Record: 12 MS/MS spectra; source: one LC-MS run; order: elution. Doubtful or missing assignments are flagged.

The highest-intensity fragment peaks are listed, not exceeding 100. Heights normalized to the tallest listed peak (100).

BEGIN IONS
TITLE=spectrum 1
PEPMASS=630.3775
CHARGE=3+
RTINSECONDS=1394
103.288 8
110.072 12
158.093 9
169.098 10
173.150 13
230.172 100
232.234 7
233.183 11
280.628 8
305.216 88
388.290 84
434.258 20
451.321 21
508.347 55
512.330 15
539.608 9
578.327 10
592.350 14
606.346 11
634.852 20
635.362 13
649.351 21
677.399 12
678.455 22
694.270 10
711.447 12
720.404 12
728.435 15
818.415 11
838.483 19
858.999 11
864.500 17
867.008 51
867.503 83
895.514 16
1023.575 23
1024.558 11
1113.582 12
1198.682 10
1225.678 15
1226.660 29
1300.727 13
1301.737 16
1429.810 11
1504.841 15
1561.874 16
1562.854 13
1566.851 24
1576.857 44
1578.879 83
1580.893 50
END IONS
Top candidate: (+304.21)-EK(+304.21)GQC(+57.02)GIGK(+304.21)
Certainty: 99%
Monoisotopic mass: 1888.1022 Da
Intensity explained: 24%
Backbone bonds with an ion: 7 of 8
Matched peaks: 305.216 intact tag, 434.258 b1+, 451.321 y1+, 508.347 y2+, 606.346 b5++, 634.852 b6++, 678.455 y4+, 728.435 y8++, 838.483 y5+, 1023.575 y7+

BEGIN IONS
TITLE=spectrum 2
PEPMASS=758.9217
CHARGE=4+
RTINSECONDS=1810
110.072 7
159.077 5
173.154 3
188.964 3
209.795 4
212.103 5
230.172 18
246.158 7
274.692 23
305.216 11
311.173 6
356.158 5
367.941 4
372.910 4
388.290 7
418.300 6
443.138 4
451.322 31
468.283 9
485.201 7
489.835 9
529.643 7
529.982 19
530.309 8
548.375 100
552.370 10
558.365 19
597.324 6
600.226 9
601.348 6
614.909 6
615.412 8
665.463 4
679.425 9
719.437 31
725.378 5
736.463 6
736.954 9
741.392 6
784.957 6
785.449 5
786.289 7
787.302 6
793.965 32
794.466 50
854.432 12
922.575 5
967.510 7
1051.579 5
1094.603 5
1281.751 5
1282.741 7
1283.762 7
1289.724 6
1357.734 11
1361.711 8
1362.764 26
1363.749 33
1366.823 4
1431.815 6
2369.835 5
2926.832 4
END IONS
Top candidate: (+304.21)-IK(+304.21)QHLENDPGSNEDADIPK(+304.21)
Certainty: 90%
Monoisotopic mass: 3031.6396 Da
Intensity explained: 49%
Backbone bonds with an ion: 8 of 18
Matched peaks: 110.072 immonium H, 274.692 y2++, 305.216 intact tag, 356.158 int. PGSN, 418.300 b1+, 451.322 y1+, 485.201 int. PGSNE, 489.835 b3++, 529.643 b8+++, 548.375 y2+, 558.365 b4++, 600.226 int. PGSNED, 614.909 b5++, 615.412 b5++ M+1, 679.425 b6++, 784.957 b8-H2O++, 785.449 b8-NH3++, 793.965 b8++, 794.466 b8++ M+1

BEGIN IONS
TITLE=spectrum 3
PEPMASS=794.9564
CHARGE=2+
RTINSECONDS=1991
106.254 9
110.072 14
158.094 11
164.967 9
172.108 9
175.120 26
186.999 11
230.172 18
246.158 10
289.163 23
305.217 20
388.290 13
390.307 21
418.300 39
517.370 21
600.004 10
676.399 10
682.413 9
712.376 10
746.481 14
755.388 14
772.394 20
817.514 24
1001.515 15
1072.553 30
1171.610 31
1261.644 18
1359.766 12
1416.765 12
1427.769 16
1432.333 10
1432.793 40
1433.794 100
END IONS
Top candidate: (+304.21)-LVASAAPGSLEGGR
Certainty: 99%
Monoisotopic mass: 1587.8905 Da
Intensity explained: 46%
Backbone bonds with an ion: 7 of 13
Matched peaks: 158.094 y1-NH3+, 175.120 y1+, 289.163 y3+, 305.217 intact tag, 390.307 a1+, 418.300 b1+, 517.370 b2+, 746.481 b5+, 772.394 y8+, 817.514 b6+, 1001.515 y11+, 1072.553 y12+, 1171.610 y13+

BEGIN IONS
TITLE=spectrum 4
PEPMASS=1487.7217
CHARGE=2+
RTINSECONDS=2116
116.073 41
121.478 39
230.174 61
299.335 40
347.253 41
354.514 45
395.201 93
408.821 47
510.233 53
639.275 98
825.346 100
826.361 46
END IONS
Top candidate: (+304.21)-K(+304.21)VVDYSQFQESDDADEDYGR
Certainty: 60%
Matched peaks: 395.201 y3+, 510.233 y4+, 639.275 y5+, 825.346 y7+

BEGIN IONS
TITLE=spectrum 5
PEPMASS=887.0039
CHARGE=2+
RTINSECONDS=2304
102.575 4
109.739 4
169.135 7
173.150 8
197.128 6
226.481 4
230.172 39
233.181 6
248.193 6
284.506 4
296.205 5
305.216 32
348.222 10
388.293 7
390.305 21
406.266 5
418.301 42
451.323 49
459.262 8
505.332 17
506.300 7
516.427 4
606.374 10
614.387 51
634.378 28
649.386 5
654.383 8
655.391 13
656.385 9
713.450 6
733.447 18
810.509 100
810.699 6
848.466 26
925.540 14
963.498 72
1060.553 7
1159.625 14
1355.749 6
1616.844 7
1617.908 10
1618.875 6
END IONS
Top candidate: (+304.21)-LSEVDDPVYK(+304.21)
Certainty: 99%
Monoisotopic mass: 1771.9853 Da
Intensity explained: 72%
Backbone bonds with an ion: 9 of 9
Matched peaks: 169.135 int. PV-CO, 197.128 int. PV, 305.216 intact tag, 390.305 a1+, 418.301 b1+, 451.323 y1+, 505.332 b2+, 614.387 y2+, 634.378 b3+, 713.450 y3+, 733.447 b4+, 810.509 y4+, 848.466 b5+, 925.540 y5+, 963.498 b6+, 1060.553 b7+, 1159.625 b8+

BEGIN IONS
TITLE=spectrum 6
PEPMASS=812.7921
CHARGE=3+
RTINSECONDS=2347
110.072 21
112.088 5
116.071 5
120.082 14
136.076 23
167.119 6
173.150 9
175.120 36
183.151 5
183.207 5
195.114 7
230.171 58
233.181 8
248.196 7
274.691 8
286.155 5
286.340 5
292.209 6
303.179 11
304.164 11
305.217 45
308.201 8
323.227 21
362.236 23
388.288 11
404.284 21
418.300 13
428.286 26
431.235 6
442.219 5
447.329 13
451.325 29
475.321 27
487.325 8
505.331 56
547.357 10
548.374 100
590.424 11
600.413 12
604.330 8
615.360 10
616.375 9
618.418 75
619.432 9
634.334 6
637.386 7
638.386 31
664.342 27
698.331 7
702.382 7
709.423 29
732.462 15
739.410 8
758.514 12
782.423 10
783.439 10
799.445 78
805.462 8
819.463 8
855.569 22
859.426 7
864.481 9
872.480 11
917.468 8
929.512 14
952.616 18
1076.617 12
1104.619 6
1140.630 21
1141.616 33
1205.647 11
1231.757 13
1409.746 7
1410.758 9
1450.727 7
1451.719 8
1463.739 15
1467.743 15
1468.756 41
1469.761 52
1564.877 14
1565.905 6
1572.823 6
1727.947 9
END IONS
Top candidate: (+304.21)-GIYAYGFEK(+304.21)PSAIQQR
Certainty: 99%
Monoisotopic mass: 2435.3458 Da
Intensity explained: 32%
Backbone bonds with an ion: 13 of 15
Matched peaks: 112.088 immonium R-NH3, 120.082 immonium F, 136.076 immonium Y, 175.120 y1+, 286.155 y2-NH3+, 303.179 y2+, 305.217 intact tag, 362.236 b1+, 431.235 y3+, 447.329 a2+, 475.321 b2+, 615.360 y5+, 616.375 y8++, 638.386 b3+, 702.382 y6+, 709.423 b4+, 782.423 y7-NH3+, 799.445 y7+, 819.463 b9++, 864.481 y12++, 872.480 b5+, 929.512 b6+, 1231.757 y8+, 1564.877 y11+, 1727.947 y12+

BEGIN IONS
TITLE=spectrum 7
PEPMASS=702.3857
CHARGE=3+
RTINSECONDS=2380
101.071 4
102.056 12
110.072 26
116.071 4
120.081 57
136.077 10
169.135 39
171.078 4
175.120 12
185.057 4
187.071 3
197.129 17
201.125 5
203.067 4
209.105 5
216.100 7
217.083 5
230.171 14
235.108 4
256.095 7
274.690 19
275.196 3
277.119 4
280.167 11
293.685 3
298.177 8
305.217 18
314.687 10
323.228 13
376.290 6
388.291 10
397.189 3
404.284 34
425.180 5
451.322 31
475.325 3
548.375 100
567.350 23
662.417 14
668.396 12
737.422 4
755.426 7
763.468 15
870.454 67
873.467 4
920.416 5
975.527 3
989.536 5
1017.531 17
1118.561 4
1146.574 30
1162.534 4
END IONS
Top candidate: (+304.21)-VYTSDFEPVTNPK(+304.21)
Certainty: 99%
Monoisotopic mass: 2104.1338 Da
Intensity explained: 79%
Backbone bonds with an ion: 11 of 12
Matched peaks: 102.056 immonium E, 120.081 immonium F, 136.077 immonium Y, 169.135 int. PV-CO, 185.057 int. SD-H2O, 197.129 int. PV, 201.125 int. VT, 203.067 int. SD, 216.100 int. TN, 274.690 y2++, 277.119 int. FE, 280.167 int. PVT-H2O, 298.177 int. PVT, 305.217 intact tag, 376.290 a1+, 404.284 b1+, 451.322 y1+, 548.375 y2+, 567.350 b2+, 662.417 y3+, 668.396 b3+, 737.422 b4-H2O+, 755.426 b4+, 763.468 y4+, 870.454 b5+, 989.536 a6+, 1017.531 b6+, 1146.574 b7+

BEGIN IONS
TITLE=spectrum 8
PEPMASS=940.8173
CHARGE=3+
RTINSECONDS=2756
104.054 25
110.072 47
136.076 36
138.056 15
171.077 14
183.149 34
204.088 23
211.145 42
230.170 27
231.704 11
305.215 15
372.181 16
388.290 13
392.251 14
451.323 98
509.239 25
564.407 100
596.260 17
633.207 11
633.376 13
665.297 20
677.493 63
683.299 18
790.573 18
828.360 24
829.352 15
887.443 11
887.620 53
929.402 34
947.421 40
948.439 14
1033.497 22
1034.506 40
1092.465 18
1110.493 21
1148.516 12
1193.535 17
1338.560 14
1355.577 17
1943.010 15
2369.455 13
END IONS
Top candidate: (+42.01)-TDIHSSYTYTGSMTSATSPIILK(+304.21)
Certainty: 99%
Monoisotopic mass: 2819.4224 Da
Intensity explained: 73%
Backbone bonds with an ion: 12 of 22
Matched peaks: 104.054 immonium M, 110.072 immonium H, 136.076 immonium Y, 183.149 int. PI-CO, 211.145 int. PI, 305.215 intact tag, 372.181 b3+, 451.323 y1+, 509.239 b4+, 564.407 y2+, 596.260 b5+, 665.297 b6-H2O+, 677.493 y3+, 683.299 b6+, 790.573 y4+, 828.360 b7-H2O+, 887.620 y5+, 929.402 b8-H2O+, 947.421 b8+, 1092.465 b9-H2O+, 1110.493 b9+, 1193.535 b10-H2O+, 1355.577 b12+

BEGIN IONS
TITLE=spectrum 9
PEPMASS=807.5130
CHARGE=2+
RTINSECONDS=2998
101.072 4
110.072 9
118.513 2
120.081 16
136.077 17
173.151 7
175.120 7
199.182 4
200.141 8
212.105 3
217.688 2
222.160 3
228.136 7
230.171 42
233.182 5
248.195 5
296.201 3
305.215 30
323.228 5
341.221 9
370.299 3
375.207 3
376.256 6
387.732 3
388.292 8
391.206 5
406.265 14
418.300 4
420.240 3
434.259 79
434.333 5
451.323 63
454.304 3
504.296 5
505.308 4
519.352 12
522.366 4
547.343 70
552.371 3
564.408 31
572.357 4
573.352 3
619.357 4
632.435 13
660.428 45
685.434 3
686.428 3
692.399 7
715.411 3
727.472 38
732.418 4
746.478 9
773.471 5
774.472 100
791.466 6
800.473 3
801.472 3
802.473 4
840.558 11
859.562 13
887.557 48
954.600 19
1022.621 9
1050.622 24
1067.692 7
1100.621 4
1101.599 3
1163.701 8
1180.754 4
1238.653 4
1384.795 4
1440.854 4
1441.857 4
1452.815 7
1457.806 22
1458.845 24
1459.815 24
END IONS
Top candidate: (+304.21)-ELINIYLK(+304.21)
Certainty: 99%
Monoisotopic mass: 1613.0049 Da
Intensity explained: 68%
Backbone bonds with an ion: 7 of 7
Matched peaks: 136.077 immonium Y, 200.141 int. IN-CO, 228.136 int. IN, 305.215 intact tag, 341.221 int. LIN, 406.265 a1+, 434.259 b1+, 451.323 y1+, 454.304 int. LINI, 519.352 a2+, 547.343 b2+, 564.408 y2+, 632.435 a3+, 660.428 b3+, 727.472 y3+, 746.478 a4+, 774.472 b4+, 840.558 y4+, 859.562 a5+, 887.557 b5+, 954.600 y5+, 1022.621 a6+, 1050.622 b6+, 1067.692 y6+, 1163.701 b7+

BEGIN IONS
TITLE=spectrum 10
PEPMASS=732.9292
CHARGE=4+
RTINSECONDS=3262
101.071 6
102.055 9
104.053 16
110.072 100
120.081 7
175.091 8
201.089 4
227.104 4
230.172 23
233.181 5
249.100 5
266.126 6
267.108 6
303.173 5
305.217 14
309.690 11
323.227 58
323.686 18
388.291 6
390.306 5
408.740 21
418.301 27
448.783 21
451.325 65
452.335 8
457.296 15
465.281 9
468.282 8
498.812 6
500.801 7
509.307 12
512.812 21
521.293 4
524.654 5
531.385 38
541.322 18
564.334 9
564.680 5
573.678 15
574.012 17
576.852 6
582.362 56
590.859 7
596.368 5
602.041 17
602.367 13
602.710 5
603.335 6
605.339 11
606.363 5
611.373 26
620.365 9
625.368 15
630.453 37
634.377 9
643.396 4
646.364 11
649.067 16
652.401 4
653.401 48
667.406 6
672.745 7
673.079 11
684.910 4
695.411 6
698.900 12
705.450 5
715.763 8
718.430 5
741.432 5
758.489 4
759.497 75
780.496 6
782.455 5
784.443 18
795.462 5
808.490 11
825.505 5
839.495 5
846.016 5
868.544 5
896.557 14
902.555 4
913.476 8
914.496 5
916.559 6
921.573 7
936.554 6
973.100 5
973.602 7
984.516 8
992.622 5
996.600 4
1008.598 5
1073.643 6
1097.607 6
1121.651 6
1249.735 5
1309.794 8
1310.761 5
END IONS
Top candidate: (+304.21)-FGHLGLAINLITYDDRFNLK(+304.21)
Certainty: 90%
Monoisotopic mass: 2927.6518 Da
Intensity explained: 22%
Backbone bonds with an ion: 6 of 19
Matched peaks: 110.072 immonium H, 120.081 immonium F, 305.217 intact tag, 323.686 b3++, 408.740 b5++, 451.325 y1+, 465.281 b6++, 500.801 b7++, 509.307 b2+, 646.364 b3+, 741.432 b4-H2O+, 808.490 y4-NH3+

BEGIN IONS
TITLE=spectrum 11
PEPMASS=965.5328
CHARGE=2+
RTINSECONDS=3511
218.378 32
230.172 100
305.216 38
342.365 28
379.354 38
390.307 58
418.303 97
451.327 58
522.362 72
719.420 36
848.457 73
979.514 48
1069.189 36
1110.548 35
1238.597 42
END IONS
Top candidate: (+304.21)-LWDEMMQAVAK(+304.21)
Certainty: 99%
Monoisotopic mass: 1929.0349 Da
Intensity explained: 64%
Backbone bonds with an ion: 7 of 10
Matched peaks: 305.216 intact tag, 390.307 a1+, 418.303 b1+, 451.327 y1+, 522.362 y2+, 719.420 b3+, 848.457 b4+, 1110.548 b6+, 1238.597 b7+

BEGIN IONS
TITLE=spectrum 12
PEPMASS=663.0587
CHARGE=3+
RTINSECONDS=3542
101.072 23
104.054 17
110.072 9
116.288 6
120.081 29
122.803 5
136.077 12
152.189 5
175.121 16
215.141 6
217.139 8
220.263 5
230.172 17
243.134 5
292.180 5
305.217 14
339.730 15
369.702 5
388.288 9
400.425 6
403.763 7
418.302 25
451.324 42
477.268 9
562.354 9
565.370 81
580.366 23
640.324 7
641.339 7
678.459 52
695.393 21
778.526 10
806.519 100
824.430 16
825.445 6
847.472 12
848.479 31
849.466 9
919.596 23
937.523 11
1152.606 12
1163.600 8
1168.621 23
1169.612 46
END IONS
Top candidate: (+304.21)-LFLQLMLEDEK(+304.21)
Certainty: 99%
Monoisotopic mass: 1986.1357 Da
Intensity explained: 62%
Backbone bonds with an ion: 10 of 10
Matched peaks: 101.072 immonium Q, 104.054 immonium M, 120.081 immonium F, 215.141 int. LE-CO, 243.134 int. LE, 305.217 intact tag, 418.302 b1+, 451.324 y1+, 562.354 y2-H2O+, 565.370 b2+, 580.366 y2+, 678.459 b3+, 695.393 y3+, 806.519 b4+, 824.430 y4+, 919.596 b5+, 937.523 y5+

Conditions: Organism of origin: Mus musculus. Proteolysis: trypsin. What were the spectra measured on? Orbitrap Fusion Lumos.